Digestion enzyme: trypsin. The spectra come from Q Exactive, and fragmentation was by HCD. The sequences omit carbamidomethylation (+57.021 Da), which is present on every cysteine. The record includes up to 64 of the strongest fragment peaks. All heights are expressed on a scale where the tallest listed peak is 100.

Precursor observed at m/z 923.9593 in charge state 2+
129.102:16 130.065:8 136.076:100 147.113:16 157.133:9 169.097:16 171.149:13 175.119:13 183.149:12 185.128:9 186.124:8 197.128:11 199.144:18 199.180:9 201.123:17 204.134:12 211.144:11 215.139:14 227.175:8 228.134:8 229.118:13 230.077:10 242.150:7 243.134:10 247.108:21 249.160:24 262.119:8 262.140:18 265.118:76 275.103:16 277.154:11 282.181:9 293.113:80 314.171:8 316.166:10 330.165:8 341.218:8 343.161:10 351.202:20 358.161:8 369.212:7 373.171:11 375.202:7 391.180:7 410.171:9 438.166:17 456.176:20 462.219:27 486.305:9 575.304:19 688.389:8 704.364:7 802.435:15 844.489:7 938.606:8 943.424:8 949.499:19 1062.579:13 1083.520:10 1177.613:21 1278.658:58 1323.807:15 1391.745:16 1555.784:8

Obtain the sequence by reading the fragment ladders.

The 2+ precursor ion, m/z 923.9593, has neutral mass 1845.904 Da.

The y series is read from the C-terminus and starts from water plus a proton (19.018):
y1 147.113: +128.095 = K
y2 262.140: +115.027 = D
y3 391.180: +129.040 = E
y4 462.219: +71.039 = A
y5 575.304: +113.085 = L/I
y6 688.389: +113.085 = L/I
y7 802.435: +114.046 = N
y8 949.499: +147.064 = F
y9 1062.579: +113.080 = L/I
y10 1177.613: +115.034 = D
y11 1278.658: +101.045 = T
y12 1391.745: +113.087 = L/I
Mass difference, last y ion to MH+: 455.17 = a stretch that the mass alone does not identify

b series, reading in from the N-terminus, initial value a proton (1.007):
b2 293.113: +292.106 = maybe E + Y; order not shown
b3 456.176: +163.063 = Y

Putting the steps together: <gap 292.106>YLTDLFNLLAEDK. This is not a full sequence. Mass does not tell L from I, so L stands for either.

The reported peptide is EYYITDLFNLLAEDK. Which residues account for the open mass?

The gap of 292.106 is EY, calculated 292.106.
Peptide mass: 1845.904 Da (calculated).

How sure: 0.99
Fragment ions:
ion	m/z
y1	147.113
y2	262.140
y3	391.180
y4	462.219
y5	575.304
y6	688.389
y7	802.435
y8	949.499
y9	1062.579
y10	1177.613
y11	1278.658
y12	1391.745
b2	293.113
b3	456.176
y1-H2O	129.102
y3-H2O	373.171
b2-H2O	275.103
b3-H2O	438.166
a2	265.118
int. LA-CO	157.133
int. LA	185.128
int. IT-H2O	197.128
int. LL-CO	199.180
int. DL-CO	201.123
int. IT	215.139
int. LL	227.175
int. NL	228.134
int. DL	229.118
int. YI-CO	249.160
int. FN	262.119
int. YI	277.154
int. LAE	314.171
int. ITD	330.165
int. NLL	341.218
int. LFN	375.202
imm. Y	136.076